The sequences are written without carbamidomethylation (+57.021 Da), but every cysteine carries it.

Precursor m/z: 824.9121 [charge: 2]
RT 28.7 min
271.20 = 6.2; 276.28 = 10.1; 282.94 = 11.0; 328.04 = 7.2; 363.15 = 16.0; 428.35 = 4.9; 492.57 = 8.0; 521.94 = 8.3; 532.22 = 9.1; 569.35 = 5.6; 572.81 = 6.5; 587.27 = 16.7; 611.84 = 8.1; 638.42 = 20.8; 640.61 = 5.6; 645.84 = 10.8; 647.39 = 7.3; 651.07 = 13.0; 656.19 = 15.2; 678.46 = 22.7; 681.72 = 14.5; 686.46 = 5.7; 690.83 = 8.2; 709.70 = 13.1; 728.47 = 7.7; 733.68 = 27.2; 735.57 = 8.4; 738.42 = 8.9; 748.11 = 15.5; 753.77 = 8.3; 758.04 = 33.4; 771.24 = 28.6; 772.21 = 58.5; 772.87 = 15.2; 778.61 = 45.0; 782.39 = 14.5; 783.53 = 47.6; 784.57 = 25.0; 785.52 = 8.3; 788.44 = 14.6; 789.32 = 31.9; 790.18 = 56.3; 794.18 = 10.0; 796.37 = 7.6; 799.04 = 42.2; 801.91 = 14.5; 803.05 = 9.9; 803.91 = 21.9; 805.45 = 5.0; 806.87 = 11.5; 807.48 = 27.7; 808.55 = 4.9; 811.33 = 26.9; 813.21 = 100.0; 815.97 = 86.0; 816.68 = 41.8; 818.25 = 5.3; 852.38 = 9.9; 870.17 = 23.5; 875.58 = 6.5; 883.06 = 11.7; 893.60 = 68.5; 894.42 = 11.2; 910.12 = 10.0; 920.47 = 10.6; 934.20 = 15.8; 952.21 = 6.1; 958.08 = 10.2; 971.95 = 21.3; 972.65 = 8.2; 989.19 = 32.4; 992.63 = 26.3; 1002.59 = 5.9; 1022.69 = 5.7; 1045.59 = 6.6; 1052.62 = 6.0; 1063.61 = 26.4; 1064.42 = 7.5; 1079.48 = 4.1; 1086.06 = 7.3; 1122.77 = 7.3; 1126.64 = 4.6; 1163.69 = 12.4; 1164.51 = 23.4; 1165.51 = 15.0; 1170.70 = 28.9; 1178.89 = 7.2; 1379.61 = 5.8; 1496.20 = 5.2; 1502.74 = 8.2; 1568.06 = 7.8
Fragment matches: 363.15 (y3) | 492.57 (y4) | 678.46 (y5) | 893.60 (y7) | 992.63 (y8) | 1063.61 (y9) | 1164.51 (y10) | 1379.61 (y12) | 1502.74 (b14) | 788.44 (y6-H2O) | 875.58 (y7-H2O) | 1045.59 (y9-H2O) | 569.35 (b6-NH3) | 640.61 (b7-NH3) | 738.42 (b8-H2O) | 728.47 (a8) | 815.97 (p-H2O 2+) | 894.42 (y7 isotope) | 1064.42 (y9 isotope) | 1165.51 (y10 isotope)
Proposed sequence: LGVSQTAVSQWETDK
Reliability: confident, 99%
Chemical formula: C71H113N19O26
Error: -0.5 ppm
Backbone bonds with an ion: 9 of 14
Source protein: XRE family transcriptional regulator (B2M23_19735, A0AAC9W501)
Protein positions: 22-36
Protein's organism: Eubacterium limosum
Order not fixed by the main ion series: L1-V3, S4-Q5, S9-Q10, T13-D14

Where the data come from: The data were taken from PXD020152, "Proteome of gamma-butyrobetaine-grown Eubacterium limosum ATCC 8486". The biological material was derived from Eubacterium limosum. Conditions of this sample: strain: ATCC 8486; genome: CP019962.1; material: cells; treatment: gamma-butyrobetaine as growth substrate; dose: 50 mM; medium: defined anaerobic low salt medium. Digestion: trypsin. The instrument used was Orbitrap Fusion. Fragment tolerance: 0.5 m/z.